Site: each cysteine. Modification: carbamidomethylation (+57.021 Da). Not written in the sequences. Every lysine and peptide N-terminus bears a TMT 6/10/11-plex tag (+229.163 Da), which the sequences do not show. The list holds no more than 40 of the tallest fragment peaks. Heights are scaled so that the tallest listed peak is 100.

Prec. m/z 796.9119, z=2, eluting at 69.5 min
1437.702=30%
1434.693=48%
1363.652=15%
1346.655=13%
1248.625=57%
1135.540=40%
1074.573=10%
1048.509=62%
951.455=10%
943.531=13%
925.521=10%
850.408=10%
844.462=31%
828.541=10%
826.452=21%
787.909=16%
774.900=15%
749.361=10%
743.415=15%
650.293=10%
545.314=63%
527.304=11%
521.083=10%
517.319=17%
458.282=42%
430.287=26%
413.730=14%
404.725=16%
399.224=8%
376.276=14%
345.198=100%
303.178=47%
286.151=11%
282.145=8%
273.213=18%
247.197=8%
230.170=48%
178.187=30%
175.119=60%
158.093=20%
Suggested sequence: DLSPTTVMSEGAR
Estimated probability: 0.99
Close rivals: none
Chemical formula: C63[13C]4H114N17[15N]O24S
Calculated monoisotopic mass: 1591.8079 Da
Share of listed intensity explained: 75%
Bond coverage: 10 of 12
Peptide ends: one end was not made by the enzyme
Order taken from the database: S9-E10, G11-A12
Identified fragments: y1-NH3 158.093, y1 175.119, cleaved tag 230.170, y3-NH3 286.151, y3 303.178, b1 345.198, int LSPT 399.224, a2 430.287, b2 458.282, a3 517.319, b3-H2O 527.304, b3 545.314, y6 650.293, b5 743.415, y7 749.361, precursor-H2O^2+ 787.909, b6-H2O 826.452, b6 844.462, y8 850.408, b7-H2O 925.521, b7 943.531, y9 951.455, y10 1048.509, b8 1074.573, y11 1135.540, y12 1248.625

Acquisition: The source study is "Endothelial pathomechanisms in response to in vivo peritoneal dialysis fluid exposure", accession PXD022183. Sample: Homo sapiens. Digestion was done with trypsin. Instrument used: Q Exactive. Fragmentation used: HCD.